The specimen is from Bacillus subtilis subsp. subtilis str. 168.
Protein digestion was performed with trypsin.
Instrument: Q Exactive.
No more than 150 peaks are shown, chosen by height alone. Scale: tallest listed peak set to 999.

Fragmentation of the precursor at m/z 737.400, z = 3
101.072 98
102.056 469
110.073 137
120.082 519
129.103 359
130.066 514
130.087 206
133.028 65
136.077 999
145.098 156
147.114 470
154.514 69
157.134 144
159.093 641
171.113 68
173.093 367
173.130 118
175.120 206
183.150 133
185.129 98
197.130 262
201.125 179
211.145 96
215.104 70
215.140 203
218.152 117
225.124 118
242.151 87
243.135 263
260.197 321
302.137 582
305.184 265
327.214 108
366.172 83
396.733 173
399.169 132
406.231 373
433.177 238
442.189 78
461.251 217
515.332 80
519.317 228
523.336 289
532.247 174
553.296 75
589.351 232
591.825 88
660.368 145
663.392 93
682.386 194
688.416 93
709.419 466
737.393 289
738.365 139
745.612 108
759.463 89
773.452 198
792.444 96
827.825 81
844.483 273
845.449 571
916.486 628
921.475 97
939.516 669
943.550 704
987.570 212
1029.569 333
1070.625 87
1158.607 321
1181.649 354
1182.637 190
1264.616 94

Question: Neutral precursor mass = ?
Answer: Neutral mass: 2209.178 Da; formula: (m/z − 1.00728) × 3.

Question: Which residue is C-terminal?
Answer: Lysine [K].

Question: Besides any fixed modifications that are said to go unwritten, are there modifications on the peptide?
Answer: No reportable modification.

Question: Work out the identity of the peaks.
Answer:
136.08,imm Y
939.52,b8
159.09,imm W
916.49,y8
845.45,y7
147.11,y1
102.06,imm E
709.42,b6
406.23,y4
129.10,y1-H2O
1181.65,b10
1029.57,y9
1158.61,y10
523.34,b5
305.18,y3
243.14,internal EI
197.13,internal PV
519.32,y5
461.25,b8-H2O^2+
130.09,y1-NH3
215.14,internal LT
682.39,y6
201.13,y2-NH3
396.73,b7-H2O^2+
157.13,internal LA-CO
183.15,internal IP-CO
225.12,internal EI-H2O
218.15,y2
327.21,b3
185.13,internal LA
792.44,b7-H2O
211.15,internal IP
171.11,internal GI

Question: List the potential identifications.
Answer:
1) RGIPVWTEIELAYYLTSAK | very strong, 99%